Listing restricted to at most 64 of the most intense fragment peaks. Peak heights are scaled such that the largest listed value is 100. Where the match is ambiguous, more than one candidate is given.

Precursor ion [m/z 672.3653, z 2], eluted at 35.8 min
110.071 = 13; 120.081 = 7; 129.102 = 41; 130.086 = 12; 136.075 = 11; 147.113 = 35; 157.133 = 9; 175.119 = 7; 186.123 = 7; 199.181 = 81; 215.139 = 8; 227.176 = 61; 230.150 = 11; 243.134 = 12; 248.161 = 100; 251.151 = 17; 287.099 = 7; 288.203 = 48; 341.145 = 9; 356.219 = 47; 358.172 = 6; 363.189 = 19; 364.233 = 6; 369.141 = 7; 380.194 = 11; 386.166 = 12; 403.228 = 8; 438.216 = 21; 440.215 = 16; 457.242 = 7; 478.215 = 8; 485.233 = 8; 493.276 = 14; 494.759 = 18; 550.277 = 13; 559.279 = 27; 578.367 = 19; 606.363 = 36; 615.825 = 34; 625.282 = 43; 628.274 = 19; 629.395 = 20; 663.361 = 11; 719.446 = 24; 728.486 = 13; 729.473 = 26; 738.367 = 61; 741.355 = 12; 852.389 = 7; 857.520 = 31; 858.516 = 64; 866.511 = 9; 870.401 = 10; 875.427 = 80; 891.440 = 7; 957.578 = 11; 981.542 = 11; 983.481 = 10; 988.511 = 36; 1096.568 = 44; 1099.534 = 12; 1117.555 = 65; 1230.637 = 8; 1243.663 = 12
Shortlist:
- LLELHLFDDTK (prob. 99%)
Mass error: +2.1 ppm; Bonds covered: 10 of 10; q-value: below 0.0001; Neutral mass: 1342.716 Da; Order not shown by the fragments: none
Fragment ions:
y1+	147.113
y2+	248.161
y3+	363.189
y4+	478.215
y5+	625.282
y6+	738.367
y7+	875.427
y7++	438.216
y8+	988.511
y8++	494.759
y9+	1117.555
y9++	559.279
y10+	1230.637
y10++	615.825
b2+	227.176
b3+	356.219
b5+	606.363
b6+	719.446
b7+	866.511
b8+	981.542
b9+	1096.568
y1-H2O+	129.102
y1-NH3+	130.086
y2-H2O+	230.150
y9-H2O+	1099.534
y9-H2O++	550.277
a2+	199.181
a5+	578.367
precursor-H2O++	663.361
int(LE-CO)	215.139
int(LE)	243.134
int(LH)	251.151
int(LHL)	364.233
int(ELH)	380.194
int(LELH)	493.276
imm H	110.071
imm F	120.081
Looks chimeric with: VGDNVEVLIDIR, charge 2, m/z 671.37; its peaks: y1+ 175.119, y2+ 288.203, b4+ 386.166, y3+ 403.228, b5+ 485.233, y5+ 629.395

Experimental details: The study's record names Cellulophaga lytica and Pseudosulfitobacter pseudonitzschiae. The study examines how coculture on agar affects the proteomes of the marine bacteria Pseudosulfitobacter pseudonitzschiae SW and Cellulophaga lytica PlyA2, which interact through microbial hitchhiking. Monocultures of each strain and cocultures were grown on rich marine agar, with four biological replicate plates per condition, and analysed by label-free shotgun proteomics. Sample conditions: material: cells from agar colonies; medium: RMAR agar (1.2% agar). The enzyme used for digestion was trypsin. Mass spectrometer Orbitrap Exploris 480, fragmentation HCD.